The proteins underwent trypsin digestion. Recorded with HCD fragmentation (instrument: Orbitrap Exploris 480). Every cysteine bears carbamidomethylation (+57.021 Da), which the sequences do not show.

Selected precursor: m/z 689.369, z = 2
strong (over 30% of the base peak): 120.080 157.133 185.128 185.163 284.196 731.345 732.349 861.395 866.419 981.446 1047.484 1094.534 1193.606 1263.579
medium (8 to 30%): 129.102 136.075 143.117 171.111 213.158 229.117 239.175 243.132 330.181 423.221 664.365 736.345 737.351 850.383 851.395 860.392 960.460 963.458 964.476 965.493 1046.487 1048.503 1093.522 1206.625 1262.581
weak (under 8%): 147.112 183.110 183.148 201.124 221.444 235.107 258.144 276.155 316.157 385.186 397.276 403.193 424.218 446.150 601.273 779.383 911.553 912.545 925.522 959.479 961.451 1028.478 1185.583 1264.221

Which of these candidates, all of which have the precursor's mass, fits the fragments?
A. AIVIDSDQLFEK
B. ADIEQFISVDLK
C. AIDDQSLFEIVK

Option A. In terms of matched b and y ions, the counts are 12 for A, 1 for B and 3 for C.

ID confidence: 99%
Fragment annotation: 120.080 [immonium F]; 129.102 [y1-H2O]; 147.112 [y1]; 157.133 [a2]; 185.128 [b2]; 185.163 [internal-IV-CO]; 201.124 [internal-ID-CO]; 213.158 [internal-IV]; 229.117 [internal-ID]; 258.144 [y2-H2O]; 276.155 [y2]; 284.196 [b3]; 397.276 [b4]; 423.221 [y3]; 446.150 [internal-DSDQ]; 664.365 [y5]; 779.383 [y6]; 866.419 [y7]; 981.446 [y8]; 1094.534 [y9]; 1193.606 [y10]